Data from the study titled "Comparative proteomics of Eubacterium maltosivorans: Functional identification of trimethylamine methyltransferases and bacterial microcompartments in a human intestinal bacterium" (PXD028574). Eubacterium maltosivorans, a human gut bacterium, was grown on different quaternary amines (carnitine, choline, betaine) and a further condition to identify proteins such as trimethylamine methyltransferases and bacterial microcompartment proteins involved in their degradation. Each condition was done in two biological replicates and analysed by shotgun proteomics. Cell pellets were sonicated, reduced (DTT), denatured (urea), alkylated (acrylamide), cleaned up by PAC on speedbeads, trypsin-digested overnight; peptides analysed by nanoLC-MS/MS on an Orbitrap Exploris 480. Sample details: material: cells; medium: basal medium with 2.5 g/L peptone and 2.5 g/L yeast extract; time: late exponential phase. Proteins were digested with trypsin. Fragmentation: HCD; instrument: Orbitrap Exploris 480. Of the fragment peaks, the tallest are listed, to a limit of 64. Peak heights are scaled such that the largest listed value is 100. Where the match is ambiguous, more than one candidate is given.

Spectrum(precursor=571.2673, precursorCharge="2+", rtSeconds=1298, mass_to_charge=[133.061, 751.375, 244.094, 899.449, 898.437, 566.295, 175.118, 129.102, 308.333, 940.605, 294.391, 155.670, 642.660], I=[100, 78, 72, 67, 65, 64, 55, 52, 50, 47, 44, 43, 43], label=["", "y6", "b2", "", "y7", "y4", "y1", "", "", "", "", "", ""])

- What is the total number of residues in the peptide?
  9 residues long.

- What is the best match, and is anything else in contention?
  - DQFNAYLDR - near certain

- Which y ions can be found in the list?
  y1, y4, y6 and y7.